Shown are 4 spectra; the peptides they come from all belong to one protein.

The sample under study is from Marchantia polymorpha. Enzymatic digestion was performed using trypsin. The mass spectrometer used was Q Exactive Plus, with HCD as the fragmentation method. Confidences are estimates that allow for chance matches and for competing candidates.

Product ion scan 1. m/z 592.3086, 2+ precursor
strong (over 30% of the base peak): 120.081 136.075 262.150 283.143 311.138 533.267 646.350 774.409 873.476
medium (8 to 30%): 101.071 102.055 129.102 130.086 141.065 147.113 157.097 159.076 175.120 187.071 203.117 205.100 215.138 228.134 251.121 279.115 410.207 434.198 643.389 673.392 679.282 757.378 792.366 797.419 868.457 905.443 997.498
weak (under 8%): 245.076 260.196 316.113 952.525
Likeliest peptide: FYVQIVGDSR
Match confidence: 99%
Fragment matches: a2 (283.143), y2 (262.150), b2 (311.138), Imm-F (120.081), y8 (873.476), y7 (774.409), y5 (533.267), y6 (646.350), Imm-Y (136.075), internal-VQ (228.134), y4 (434.198), internal-VG-CO (129.102), b8-NH3 (905.443), y7-NH3 (757.378), Imm-Q (101.071), y1 (175.120), b3 (410.207), internal-VG (157.097)

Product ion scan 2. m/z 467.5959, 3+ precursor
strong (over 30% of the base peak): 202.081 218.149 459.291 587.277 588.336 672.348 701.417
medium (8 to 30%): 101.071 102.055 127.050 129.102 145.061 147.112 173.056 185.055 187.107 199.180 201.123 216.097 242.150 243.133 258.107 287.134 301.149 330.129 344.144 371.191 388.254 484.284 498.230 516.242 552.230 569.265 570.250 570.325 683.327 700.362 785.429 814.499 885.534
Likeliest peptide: SNVSQALLEAGLAK
Match confidence: 99%
Fragment matches: y7 (701.417), y6 (588.336), y5 (459.291), b2 (202.081), b6 (587.277), y2 (218.149), y4 (388.254), b6-NH3 (570.250), y1 (147.112), b6-H2O (569.265), b3 (301.149), internal-SQ (216.097), y8 (814.499), internal-SQA (287.134), y1-H2O (129.102), internal-VS (187.107), y2-NH3 (201.123), y9 (885.534), internal-LE (243.133), internal-AGL (242.150), internal-LEAG (371.191), b7 (700.362), b5 (516.242), Imm-Q (101.071), b7-NH3 (683.327), b2-NH3 (185.055), y6-H2O (570.325), Imm-E (102.055), internal-EAG (258.107), b5-H2O (498.230)

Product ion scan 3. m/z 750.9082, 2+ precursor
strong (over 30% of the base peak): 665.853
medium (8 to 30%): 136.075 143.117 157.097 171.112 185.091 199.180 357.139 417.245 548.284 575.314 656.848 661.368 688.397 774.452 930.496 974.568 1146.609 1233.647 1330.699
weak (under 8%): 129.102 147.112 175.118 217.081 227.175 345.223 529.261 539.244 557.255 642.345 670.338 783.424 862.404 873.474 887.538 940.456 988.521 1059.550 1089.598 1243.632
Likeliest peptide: AVPSGDSLLIMGNVK
Match confidence: 99%
Fragment matches: y13++ (665.853), y12 (1233.647), y5 (548.284), y11 (1146.609), a2 (143.117), internal-PSGD (357.139), y7 (774.452), y6 (661.368), y13 (1330.699), internal-PS (185.091), y4 (417.245), internal-PS-CO (157.097), y9 (974.568), internal-LL-CO (199.180), y13-H2O++ (656.848), b2 (171.112), y8 (887.538), y1 (147.112), internal-PSGDSL (557.255), internal-LL (227.175), y1-H2O (129.102), y10 (1089.598)

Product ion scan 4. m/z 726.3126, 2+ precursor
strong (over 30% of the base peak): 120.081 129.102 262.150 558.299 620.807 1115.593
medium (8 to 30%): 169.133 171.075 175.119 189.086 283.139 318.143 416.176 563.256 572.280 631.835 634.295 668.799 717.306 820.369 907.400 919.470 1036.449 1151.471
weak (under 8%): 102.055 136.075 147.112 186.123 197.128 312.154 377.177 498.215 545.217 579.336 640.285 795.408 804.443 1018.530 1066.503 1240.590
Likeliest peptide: DGKDESWAWDSR
Match confidence: 99%
Fragment matches: y2 (262.150), y9 (1151.471), y7 (907.400), y8 (1036.449), y5 (634.295), y6 (820.369), y1 (175.119), b4 (416.176), y11++ (668.799), prec-H2O++ (717.306), y4 (563.256), b3-H2O (283.139), y10++ (640.285), Imm-E (102.055), b5 (545.217), y3 (377.177)

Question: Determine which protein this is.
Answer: Ribonuclease (AXG93_1027s1120, A0A176W327).

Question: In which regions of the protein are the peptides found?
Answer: AVPSGDSLLIMGNVK (12-26), DGKDESWAWDSR (49-60), SNVSQALLEAGLAK (674-687), FYVQIVGDSR (756-765).

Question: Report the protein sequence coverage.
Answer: In residues: 51 of 994, or 5%.